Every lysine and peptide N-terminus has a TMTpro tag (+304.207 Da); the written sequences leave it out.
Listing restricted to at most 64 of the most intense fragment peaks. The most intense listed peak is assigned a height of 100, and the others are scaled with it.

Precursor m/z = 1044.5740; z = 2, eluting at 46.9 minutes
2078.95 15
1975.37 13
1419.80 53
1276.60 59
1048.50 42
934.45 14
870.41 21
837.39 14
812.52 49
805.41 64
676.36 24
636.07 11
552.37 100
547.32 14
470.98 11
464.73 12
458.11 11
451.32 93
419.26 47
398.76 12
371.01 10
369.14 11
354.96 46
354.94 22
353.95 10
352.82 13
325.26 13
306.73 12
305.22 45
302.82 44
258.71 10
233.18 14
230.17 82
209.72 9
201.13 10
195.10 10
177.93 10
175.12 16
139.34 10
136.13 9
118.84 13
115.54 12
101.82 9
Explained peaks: 451.32 [y1]; 552.37 [y2]; 812.52 [y4]; 419.26 [b1]; 547.32 [b2]; 676.36 [b3]; 805.41 [b4]; 934.45 [b5]; 1048.50 [b6]; 1276.60 [b8]; 305.22 [tag ion]
Potential peptides:
* NQEEENLDFITK, 0.90
PTMs: only the fixed ones | Error: +14.5 ppm | Matched intensity: 49% | Backbone bonds with an ion: 9 of 11 | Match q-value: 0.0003 | Precursor neutral mass: 2087.133 Da

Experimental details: Organism: Mus musculus. Recorded for this sample: run type: fraction series; material: white adipose tissue; fraction: basic pH reverse phase fraction 19. The proteins had been digested by trypsin. Acquired on Q Exactive HF with HCD.